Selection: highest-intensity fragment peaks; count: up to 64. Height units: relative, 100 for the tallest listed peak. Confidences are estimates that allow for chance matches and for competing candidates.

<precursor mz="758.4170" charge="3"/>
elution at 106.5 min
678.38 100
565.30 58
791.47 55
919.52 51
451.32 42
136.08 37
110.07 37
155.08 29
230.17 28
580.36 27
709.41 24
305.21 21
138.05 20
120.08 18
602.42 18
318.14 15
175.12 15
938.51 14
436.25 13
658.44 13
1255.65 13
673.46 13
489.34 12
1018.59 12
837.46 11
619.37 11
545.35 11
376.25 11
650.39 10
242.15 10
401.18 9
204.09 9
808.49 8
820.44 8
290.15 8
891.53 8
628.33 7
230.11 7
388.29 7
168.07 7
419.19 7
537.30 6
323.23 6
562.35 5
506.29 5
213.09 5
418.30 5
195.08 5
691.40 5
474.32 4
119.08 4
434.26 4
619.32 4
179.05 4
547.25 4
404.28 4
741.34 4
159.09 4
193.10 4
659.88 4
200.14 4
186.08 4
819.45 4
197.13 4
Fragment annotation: 451.32: y1 +K(+304.21) | 580.36: y2 +E | 709.41: y3 +E | 837.46: y4 +Q | 938.51: y5 +T | 1255.65: y8 +PGY | 628.33: y8²⁺ | 436.25: b1 +(+304.21)-M | 565.30: b2 +E | 678.38: b3 +I | 791.47: b4 +I | 919.52: b5 +Q | 1018.59: b6 +V | 562.35: y2-H2O | 691.40: y3-H2O | 819.45: y4-H2O | 820.44: y4-NH3 | 619.32: y8-H2O²⁺ | 537.30: a2 | 650.39: a3 | 891.53: a5 | 155.08: internal PG | 197.13: internal VP | 230.11: internal TQ | 242.15: internal IQ | 318.14: internal PGY | 419.19: internal PGYT | 547.25: internal PGYTQ | 136.08: imm(Y) | 305.21: intact tag
Proposed sequence: (+304.21)-MEIIQVPGYTQEEK(+304.21) (prob. 0.99)
Modifications: a TMTpro tag on the N-terminus and a TMTpro tag on K14
Error: +0.9 ppm
Share of listed intensity explained: 65%
Backbone bonds with an ion: 11 of 13
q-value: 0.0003
Protein match: Lon protease homolog 2, peroxisomal (LONP2, Q86WA8)
Residues: 505-518
Taxon: Homo sapiens
Observed mass: 2272.229 Da

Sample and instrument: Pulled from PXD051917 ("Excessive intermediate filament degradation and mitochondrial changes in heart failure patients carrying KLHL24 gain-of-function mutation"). The specimen is from Homo sapiens. Digestion protease: trypsin. MS/MS on Orbitrap Exploris 480, fragmentation by HCD.